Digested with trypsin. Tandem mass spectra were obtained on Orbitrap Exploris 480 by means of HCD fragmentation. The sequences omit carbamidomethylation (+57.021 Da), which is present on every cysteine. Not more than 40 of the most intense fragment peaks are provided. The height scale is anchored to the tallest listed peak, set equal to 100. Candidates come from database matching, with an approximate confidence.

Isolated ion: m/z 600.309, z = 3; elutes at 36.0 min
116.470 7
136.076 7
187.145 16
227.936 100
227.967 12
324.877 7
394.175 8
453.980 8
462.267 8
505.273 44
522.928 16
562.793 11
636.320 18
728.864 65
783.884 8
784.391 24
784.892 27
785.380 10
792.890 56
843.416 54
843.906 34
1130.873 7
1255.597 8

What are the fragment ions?
y4 at 462.267, y8^2 at 505.273, y9^2 +D at 562.793, y10^2 +F at 636.320, y12^2 +GQ at 728.864, y13^2 +Q at 792.890, y14^2 +T at 843.416, y13-H2O^2 at 783.884, y13-NH3^2 at 784.391, a2 at 187.145, Imm-Y at 136.076, y13-NH3^2 M+1 at 784.892

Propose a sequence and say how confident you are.
ITQGQFDERYVLSSR
Assignment confidence: confident, 99%

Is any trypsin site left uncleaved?
The sequence shows 1: after R9.

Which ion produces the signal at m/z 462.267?
The peak at m/z 462.267 is y4: the last 4 residues (LSSR), charge 1+.

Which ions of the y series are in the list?
y4, y8, y9, y10, y12, y13 and y14.

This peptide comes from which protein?
Creatine kinase S-type, mitochondrial (Ckmt2, A0AAX6SPK7, Heterocephalus glaber), residues 181 to 195.